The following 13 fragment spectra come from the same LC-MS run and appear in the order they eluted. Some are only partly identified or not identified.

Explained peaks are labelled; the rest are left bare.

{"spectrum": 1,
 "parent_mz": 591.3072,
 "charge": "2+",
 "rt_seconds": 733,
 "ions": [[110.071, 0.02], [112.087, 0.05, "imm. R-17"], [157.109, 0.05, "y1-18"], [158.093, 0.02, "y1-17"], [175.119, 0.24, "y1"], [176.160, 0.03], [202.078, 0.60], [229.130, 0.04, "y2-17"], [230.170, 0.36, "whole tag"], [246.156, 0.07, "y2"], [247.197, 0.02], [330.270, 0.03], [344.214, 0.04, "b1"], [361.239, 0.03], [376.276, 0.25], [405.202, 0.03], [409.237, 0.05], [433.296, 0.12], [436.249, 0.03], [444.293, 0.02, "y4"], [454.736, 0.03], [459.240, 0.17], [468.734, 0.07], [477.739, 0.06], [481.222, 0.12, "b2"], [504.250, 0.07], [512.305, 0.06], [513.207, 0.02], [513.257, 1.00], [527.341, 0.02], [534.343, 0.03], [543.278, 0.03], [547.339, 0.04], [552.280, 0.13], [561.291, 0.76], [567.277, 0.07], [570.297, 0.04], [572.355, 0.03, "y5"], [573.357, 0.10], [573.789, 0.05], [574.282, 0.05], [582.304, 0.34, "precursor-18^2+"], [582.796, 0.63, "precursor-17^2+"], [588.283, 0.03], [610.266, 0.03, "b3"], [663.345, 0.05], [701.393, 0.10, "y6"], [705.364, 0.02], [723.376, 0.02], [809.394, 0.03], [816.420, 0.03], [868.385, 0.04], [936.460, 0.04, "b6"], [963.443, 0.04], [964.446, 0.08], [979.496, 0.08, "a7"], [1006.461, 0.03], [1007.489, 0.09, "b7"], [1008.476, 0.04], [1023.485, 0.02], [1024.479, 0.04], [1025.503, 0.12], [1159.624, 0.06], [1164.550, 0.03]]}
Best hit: [TMT6plex]-NDEQVVAR, carrying a sodium ion in place of a proton (+21.982 Da) at an undetermined site
How sure: 0.75
Competing matches: none in contention
Precursor neutral mass: 1180.600 Da

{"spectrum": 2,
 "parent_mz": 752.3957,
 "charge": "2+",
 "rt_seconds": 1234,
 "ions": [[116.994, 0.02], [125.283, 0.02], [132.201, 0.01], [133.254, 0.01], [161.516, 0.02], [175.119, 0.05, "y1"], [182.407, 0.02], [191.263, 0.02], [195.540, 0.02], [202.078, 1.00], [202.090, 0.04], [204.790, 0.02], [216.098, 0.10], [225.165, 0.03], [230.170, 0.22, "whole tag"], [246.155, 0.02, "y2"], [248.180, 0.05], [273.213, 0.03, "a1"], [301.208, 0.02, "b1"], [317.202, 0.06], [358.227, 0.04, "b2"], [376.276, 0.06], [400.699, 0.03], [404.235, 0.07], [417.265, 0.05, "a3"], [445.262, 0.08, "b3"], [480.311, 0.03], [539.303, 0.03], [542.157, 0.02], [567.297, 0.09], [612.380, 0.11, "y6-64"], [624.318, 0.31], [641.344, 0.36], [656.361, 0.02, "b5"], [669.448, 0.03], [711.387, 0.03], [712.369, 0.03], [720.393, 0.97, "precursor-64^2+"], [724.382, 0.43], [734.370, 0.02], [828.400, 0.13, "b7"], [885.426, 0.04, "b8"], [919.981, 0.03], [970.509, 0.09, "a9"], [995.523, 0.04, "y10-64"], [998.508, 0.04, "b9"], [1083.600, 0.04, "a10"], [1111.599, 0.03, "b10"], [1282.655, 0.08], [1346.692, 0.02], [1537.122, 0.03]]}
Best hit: [TMT6plex]-AGSPNGDGIIM[Oxidation]AR
How sure: 0.90
Competing matches: none in contention
Mods: a TMT 6/10/11-plex tag on the N-terminus and oxidation on M11
Monoisotopic mass: 1502.7714 Da
Precursor neutral mass: 1502.777 Da

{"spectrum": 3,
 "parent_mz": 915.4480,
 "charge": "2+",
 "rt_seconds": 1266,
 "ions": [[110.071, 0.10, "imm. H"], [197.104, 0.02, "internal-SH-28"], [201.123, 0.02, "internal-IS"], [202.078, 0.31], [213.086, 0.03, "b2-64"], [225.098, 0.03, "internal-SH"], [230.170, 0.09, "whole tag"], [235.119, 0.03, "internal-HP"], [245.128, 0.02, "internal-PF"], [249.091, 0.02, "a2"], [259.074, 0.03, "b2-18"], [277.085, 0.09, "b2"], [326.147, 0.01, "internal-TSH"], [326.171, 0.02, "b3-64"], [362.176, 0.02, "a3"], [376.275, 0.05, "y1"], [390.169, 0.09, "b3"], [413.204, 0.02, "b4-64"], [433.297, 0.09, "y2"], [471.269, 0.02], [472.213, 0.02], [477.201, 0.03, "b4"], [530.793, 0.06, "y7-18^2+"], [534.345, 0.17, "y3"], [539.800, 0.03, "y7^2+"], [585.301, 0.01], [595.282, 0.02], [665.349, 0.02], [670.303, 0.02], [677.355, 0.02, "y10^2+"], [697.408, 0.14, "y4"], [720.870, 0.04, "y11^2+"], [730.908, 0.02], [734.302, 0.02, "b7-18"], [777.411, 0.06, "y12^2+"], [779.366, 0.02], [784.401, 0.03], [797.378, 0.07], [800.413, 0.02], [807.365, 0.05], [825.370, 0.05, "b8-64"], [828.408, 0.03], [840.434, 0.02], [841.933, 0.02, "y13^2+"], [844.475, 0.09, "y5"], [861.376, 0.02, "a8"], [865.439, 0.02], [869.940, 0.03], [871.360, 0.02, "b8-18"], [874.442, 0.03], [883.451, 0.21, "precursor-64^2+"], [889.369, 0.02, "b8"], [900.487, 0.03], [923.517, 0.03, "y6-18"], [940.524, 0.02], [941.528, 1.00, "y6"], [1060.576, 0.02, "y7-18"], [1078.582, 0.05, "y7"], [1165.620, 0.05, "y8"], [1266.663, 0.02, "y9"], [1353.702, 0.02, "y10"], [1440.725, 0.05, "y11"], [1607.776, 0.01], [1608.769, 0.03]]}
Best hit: M[Oxidation]EISSTSHPFYTGK[TMT6plex]
How sure: 0.99
Competing matches: none in contention
Mods: oxidation on M1 and a TMT 6/10/11-plex tag on K14
Monoisotopic mass: 1828.8868 Da
Precursor neutral mass: 1828.881 Da

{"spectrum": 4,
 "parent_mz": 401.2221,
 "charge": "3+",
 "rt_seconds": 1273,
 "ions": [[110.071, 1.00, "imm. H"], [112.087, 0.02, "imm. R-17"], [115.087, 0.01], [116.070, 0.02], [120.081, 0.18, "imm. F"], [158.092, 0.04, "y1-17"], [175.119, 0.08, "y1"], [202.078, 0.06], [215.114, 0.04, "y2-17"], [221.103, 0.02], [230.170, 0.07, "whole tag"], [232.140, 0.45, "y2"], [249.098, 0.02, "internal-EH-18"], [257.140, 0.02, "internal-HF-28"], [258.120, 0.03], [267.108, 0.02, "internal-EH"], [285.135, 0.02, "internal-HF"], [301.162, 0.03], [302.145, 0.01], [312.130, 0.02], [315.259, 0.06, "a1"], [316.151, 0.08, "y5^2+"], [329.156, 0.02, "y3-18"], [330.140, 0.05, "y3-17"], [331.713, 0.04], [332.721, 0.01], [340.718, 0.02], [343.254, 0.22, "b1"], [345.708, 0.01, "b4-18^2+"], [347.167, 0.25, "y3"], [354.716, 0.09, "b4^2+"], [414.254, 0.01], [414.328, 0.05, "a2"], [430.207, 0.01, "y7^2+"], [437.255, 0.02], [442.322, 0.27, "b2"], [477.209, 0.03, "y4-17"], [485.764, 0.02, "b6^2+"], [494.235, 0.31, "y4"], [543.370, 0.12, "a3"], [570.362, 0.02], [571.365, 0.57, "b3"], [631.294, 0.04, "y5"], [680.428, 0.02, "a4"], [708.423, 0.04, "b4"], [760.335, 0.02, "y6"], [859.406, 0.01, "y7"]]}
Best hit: [TMT6plex]-LVEHFN[Deamidated]GR
How sure: 0.99
Competing matches: none in contention
Mods: a TMT 6/10/11-plex tag on the N-terminus and deamidation on N6
Monoisotopic mass: 1200.6454 Da
Precursor neutral mass: 1200.644 Da

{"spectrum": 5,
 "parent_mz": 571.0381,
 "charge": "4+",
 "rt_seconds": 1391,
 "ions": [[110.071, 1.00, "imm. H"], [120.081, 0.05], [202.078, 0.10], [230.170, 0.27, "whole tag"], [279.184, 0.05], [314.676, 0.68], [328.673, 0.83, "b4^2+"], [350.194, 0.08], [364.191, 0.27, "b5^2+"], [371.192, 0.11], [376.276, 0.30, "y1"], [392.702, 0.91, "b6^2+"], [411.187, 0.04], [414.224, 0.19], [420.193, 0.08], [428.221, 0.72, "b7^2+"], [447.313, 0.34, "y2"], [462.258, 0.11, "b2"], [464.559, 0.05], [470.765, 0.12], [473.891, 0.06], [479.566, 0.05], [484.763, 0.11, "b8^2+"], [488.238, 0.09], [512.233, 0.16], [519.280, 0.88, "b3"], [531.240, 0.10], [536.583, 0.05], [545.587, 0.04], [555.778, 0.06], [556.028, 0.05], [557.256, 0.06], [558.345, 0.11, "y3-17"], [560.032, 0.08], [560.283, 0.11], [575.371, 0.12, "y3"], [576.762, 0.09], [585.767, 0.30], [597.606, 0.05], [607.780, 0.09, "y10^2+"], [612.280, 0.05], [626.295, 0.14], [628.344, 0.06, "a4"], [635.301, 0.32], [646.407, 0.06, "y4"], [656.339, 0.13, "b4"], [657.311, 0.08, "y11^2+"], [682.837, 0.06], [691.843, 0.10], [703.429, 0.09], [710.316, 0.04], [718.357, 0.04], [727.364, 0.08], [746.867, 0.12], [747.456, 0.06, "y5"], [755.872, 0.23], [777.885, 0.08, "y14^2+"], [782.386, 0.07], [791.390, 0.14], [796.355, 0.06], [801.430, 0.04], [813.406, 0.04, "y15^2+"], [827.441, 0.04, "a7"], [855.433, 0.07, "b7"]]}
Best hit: [TMT6plex]-TMGHAGAIVGGAEDTAQAK[TMT6plex] with a calcium ion in place of two protons (+37.947 Da); the site is not settled
How sure: 0.90
Competing matches: none in contention
Precursor neutral mass: 2280.123 Da

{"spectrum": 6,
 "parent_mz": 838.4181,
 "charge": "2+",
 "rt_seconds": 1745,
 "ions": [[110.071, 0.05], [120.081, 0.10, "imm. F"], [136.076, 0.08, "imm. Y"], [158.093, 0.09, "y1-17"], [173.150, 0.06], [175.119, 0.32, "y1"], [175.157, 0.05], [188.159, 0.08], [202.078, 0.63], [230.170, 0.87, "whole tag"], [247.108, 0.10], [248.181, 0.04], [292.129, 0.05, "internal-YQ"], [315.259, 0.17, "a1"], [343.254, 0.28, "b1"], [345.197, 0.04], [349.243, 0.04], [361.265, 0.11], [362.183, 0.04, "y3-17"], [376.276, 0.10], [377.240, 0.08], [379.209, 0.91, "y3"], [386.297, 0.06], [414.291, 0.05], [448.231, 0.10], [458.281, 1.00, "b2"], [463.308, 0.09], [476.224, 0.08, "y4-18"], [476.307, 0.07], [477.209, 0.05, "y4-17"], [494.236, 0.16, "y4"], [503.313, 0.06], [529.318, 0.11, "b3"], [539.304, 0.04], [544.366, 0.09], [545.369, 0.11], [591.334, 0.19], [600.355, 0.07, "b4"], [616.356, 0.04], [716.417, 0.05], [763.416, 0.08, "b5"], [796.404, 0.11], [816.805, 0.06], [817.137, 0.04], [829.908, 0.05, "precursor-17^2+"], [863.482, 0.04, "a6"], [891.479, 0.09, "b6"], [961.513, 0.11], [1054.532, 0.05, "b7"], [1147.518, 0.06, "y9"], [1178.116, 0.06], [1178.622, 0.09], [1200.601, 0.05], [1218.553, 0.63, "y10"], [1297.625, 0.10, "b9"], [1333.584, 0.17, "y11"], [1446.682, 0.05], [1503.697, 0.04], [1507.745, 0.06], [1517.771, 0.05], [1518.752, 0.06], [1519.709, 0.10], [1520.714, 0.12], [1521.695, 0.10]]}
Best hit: [TMT6plex]-LN[Deamidated]AAYQYQN[Deamidated]GFR
How sure: 0.99
Competing matches: none in contention
Mods: a TMT 6/10/11-plex tag on the N-terminus, deamidation on N2 and deamidation on N9
Monoisotopic mass: 1674.8205 Da
Precursor neutral mass: 1674.822 Da

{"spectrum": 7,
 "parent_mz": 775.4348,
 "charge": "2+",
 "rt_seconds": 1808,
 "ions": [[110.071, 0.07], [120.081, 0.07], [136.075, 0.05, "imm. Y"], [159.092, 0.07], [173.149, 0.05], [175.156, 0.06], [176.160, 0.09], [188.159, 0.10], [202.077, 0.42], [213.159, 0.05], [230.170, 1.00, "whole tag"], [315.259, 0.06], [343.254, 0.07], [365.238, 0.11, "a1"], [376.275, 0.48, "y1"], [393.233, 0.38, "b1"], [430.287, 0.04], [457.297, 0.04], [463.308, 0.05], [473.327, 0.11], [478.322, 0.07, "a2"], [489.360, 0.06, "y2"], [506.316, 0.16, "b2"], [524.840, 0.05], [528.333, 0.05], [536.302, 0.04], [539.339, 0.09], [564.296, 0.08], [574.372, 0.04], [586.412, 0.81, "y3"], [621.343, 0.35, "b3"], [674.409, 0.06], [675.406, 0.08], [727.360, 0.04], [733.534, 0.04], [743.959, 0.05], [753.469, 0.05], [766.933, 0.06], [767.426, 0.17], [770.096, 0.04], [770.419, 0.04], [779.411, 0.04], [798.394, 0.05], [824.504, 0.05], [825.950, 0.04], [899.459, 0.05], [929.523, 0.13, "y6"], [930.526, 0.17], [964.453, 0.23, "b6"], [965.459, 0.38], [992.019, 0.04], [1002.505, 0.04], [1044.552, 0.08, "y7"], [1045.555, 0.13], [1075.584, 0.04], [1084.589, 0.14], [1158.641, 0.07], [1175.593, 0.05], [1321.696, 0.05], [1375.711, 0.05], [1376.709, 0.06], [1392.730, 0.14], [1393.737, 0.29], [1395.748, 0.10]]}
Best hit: [TMT6plex]-YIN[Deamidated]NNDPLK[TMT6plex]
How sure: 0.99
Competing matches: none in contention
Mods: a TMT 6/10/11-plex tag on the N-terminus, deamidation on N3 and a TMT 6/10/11-plex tag on K9
Monoisotopic mass: 1548.8554 Da
Precursor neutral mass: 1548.855 Da

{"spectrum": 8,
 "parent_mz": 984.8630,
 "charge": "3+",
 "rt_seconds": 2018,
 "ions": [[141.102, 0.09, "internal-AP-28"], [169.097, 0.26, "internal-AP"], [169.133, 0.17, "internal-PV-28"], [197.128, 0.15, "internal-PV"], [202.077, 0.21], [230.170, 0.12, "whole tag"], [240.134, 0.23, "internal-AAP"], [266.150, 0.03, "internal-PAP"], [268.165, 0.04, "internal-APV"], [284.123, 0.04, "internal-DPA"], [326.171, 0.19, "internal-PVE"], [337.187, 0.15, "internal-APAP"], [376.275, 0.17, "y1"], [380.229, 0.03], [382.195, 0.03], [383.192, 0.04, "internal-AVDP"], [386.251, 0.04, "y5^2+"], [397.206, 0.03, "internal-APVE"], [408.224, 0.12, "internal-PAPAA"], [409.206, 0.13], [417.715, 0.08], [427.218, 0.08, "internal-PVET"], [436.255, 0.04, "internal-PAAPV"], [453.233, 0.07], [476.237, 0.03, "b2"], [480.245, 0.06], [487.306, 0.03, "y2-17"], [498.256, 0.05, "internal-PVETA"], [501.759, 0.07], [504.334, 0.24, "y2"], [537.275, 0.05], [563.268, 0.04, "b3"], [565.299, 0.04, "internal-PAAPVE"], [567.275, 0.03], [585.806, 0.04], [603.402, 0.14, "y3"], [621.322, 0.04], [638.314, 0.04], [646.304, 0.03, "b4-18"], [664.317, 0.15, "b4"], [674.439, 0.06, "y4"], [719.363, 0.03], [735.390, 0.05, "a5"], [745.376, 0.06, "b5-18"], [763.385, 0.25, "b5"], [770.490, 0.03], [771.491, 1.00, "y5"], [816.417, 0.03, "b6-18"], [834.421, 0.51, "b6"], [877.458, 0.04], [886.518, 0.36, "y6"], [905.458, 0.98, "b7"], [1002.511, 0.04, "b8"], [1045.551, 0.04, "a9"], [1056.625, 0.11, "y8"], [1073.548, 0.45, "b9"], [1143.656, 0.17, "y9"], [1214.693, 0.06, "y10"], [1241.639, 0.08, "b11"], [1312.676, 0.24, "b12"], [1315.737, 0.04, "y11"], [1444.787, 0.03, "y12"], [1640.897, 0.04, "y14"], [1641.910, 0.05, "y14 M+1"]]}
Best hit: [TMT6plex]-DMSTVAAPAPAAPVETASAVDPAVQK[TMT6plex]
How sure: 0.99
Competing matches: none in contention
Mods: a TMT 6/10/11-plex tag on the N-terminus and a TMT 6/10/11-plex tag on K26
Monoisotopic mass: 2951.5680 Da
Precursor neutral mass: 2951.567 Da
Peptide ends: one end was not made by the enzyme

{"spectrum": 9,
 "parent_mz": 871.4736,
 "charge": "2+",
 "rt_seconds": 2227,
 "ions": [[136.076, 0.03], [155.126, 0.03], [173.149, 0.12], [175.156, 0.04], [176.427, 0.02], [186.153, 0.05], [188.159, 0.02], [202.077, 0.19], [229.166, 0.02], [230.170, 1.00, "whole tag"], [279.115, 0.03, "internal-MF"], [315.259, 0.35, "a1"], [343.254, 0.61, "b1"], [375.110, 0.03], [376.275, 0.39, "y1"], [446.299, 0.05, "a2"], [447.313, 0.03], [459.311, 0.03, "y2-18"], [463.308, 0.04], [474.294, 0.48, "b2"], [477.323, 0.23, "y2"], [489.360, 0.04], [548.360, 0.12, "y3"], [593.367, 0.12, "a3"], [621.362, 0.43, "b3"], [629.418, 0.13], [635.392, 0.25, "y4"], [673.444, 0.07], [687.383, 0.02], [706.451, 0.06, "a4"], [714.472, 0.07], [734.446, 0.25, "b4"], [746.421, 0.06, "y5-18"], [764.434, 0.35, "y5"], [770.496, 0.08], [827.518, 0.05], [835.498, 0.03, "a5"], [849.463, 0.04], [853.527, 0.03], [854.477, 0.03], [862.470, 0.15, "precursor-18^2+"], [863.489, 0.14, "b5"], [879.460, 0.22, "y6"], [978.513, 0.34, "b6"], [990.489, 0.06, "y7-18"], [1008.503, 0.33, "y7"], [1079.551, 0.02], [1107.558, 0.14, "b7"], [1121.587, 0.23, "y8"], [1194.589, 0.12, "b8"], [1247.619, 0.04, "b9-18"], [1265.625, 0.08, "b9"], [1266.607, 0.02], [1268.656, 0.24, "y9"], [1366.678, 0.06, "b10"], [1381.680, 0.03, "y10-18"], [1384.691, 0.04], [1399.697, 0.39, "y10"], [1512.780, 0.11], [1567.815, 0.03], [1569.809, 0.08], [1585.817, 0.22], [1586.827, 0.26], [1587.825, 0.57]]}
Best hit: [TMT6plex]-IMFIEDESATK[TMT6plex]
How sure: 0.99
Competing matches: none in contention
Mods: a TMT 6/10/11-plex tag on the N-terminus and a TMT 6/10/11-plex tag on K11
Monoisotopic mass: 1740.9374 Da
Precursor neutral mass: 1740.933 Da
Peptide ends: one end was not made by the enzyme

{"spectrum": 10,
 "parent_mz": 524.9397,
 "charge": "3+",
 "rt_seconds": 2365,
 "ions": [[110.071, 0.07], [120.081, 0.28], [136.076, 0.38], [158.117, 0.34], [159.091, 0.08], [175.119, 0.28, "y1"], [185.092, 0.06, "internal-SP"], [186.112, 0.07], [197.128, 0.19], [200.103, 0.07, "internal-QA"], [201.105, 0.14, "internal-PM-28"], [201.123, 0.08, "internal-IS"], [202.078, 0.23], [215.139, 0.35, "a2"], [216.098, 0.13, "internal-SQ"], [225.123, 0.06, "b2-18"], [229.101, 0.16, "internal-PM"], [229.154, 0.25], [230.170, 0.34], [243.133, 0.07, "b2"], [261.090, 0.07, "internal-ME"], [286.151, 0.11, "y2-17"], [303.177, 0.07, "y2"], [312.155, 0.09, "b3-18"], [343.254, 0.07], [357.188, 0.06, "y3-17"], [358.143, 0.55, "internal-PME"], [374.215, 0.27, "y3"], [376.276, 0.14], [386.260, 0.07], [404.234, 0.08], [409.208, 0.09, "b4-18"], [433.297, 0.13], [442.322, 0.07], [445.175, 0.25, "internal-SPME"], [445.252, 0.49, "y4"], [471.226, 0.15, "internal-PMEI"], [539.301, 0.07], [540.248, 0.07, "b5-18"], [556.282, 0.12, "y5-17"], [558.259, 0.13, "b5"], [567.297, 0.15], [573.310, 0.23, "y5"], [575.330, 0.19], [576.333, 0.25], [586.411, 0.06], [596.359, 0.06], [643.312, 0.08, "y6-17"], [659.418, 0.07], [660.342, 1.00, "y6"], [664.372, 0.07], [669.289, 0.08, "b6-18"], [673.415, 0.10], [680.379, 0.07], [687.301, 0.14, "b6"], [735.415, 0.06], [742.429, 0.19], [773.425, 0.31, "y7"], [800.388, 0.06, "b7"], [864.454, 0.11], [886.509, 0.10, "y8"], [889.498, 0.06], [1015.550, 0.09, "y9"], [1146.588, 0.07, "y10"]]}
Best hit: EISPMEIISQAAQR
How sure: 0.99
Competing matches: none in contention
Mods: none
Monoisotopic mass: 1571.7977 Da
Precursor neutral mass: 1571.797 Da

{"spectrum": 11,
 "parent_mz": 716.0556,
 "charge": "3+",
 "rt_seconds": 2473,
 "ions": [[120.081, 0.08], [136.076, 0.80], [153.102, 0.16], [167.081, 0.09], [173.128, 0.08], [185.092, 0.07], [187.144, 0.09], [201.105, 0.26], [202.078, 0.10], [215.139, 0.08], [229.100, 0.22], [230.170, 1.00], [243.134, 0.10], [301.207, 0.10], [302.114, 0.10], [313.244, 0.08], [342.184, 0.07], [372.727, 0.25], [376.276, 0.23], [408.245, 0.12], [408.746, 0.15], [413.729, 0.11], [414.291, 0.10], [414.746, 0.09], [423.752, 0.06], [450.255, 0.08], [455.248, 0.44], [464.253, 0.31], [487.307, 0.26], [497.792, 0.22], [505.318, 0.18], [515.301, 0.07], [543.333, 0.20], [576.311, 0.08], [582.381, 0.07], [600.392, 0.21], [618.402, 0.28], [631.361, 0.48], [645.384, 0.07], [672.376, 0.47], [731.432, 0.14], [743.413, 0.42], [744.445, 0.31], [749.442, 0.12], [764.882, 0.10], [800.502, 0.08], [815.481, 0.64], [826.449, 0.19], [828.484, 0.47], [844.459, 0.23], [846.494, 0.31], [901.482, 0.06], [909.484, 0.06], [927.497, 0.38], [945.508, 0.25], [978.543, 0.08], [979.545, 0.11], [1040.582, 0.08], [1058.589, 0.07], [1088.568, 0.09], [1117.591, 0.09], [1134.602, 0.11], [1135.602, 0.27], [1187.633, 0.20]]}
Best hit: no peptide assigned
Precursor neutral mass: 2145.145 Da

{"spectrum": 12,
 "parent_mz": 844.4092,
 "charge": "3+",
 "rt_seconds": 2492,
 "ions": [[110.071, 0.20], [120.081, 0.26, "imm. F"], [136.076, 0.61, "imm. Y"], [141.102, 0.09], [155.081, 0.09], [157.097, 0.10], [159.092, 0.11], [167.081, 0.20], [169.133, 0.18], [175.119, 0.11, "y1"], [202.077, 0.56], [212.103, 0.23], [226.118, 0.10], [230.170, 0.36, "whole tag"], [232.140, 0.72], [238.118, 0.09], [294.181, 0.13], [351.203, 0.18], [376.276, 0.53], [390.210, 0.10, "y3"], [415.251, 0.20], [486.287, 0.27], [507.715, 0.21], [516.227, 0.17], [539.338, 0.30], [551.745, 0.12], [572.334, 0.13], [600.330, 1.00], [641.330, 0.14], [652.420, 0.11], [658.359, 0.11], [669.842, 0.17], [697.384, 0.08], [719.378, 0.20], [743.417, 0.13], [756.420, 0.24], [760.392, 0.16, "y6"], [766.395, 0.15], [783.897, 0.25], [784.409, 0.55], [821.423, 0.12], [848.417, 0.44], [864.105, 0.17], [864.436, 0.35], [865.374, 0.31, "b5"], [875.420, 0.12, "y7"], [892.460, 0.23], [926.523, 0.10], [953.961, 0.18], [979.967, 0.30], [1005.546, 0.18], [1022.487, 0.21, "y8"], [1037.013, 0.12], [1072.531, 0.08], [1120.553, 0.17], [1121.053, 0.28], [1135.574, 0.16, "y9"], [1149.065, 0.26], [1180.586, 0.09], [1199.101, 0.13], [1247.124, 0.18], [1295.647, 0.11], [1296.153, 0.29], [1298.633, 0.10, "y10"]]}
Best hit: [TMT6plex]-M[Oxidation]VC[Carbamidomethyl]DNPSALYLFDQELSQR
How sure: 0.90
Competing matches: none in contention
Mods: a TMT 6/10/11-plex tag on the N-terminus, oxidation on M1 and carbamidomethylation on C3
Monoisotopic mass: 2530.2035 Da
Precursor neutral mass: 2530.206 Da

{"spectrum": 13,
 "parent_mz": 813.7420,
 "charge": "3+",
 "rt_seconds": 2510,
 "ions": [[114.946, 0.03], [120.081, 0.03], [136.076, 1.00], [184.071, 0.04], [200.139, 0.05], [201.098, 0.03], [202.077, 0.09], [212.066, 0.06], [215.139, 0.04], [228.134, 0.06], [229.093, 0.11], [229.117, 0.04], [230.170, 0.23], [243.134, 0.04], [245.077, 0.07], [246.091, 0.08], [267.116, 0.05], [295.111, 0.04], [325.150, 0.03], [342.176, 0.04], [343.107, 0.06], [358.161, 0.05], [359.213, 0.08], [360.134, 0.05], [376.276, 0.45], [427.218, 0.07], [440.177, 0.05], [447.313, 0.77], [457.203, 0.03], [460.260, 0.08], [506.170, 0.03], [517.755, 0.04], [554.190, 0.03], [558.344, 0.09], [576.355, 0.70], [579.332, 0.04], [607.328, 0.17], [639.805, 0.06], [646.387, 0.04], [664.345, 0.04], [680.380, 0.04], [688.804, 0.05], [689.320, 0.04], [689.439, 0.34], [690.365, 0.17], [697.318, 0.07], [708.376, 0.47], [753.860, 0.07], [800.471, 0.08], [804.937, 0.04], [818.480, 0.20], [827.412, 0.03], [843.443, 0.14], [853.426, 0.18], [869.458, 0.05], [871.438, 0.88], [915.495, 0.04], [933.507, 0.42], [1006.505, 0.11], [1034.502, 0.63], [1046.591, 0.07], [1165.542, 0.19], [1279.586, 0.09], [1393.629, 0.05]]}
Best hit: none found
Precursor neutral mass: 2438.204 Da

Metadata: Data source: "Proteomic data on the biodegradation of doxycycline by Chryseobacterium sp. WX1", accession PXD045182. The sample originates from Chryseobacterium sp. P567. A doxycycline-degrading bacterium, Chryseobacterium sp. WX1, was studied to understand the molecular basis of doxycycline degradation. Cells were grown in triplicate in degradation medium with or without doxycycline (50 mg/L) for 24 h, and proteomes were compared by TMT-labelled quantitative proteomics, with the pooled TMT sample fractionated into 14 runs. Experimental condition: strain: WX1; material: cells; time: 24 h; medium: doxycycline degradation medium. The proteins had been digested by trypsin. MS/MS on Orbitrap Exploris 480, fragmentation by HCD.